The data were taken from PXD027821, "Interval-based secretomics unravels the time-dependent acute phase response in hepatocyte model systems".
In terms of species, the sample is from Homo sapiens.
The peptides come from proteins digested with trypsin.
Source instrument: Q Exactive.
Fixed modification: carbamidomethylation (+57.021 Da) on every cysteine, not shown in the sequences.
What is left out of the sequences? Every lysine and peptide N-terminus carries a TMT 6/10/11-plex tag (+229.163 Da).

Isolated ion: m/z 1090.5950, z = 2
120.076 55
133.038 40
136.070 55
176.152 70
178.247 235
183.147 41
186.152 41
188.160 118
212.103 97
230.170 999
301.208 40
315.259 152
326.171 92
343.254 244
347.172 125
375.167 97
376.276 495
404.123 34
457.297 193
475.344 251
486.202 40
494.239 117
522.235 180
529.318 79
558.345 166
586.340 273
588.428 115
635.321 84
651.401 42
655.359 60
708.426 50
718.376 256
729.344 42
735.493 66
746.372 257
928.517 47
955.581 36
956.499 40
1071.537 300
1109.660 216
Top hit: LNECPLDPGGYFIVK
Assignment confidence: 99%
Next best: none in contention
Modifications: only the fixed ones | Formula: C95[13C]8H160N20[15N]2O27S | Theoretical neutral mass: 2179.1753 Da | Organism: Homo sapiens | Observed mass: 2179.175 Da | Order not fixed by the main ion series: P5-L6, P8-G9, G10-Y11
Peak assignments: 212.103 int PGG; 230.170 whole tag; 315.259 a1; 326.171 int PLD; 343.254 b1; 375.167 int PGGY; 376.276 y1; 404.123 int NEC; 457.297 b2; 475.344 y2; 486.202 int CPLD; 522.235 int PGGYF; 558.345 a3; 586.340 b3; 588.428 y3; 635.321 int PGGYFI; 718.376 a4; 729.344 b4-NH3; 735.493 y4; 746.372 b4; 928.517 a6; 955.581 y6; 956.499 b6; 1071.537 b7; 1109.660 y8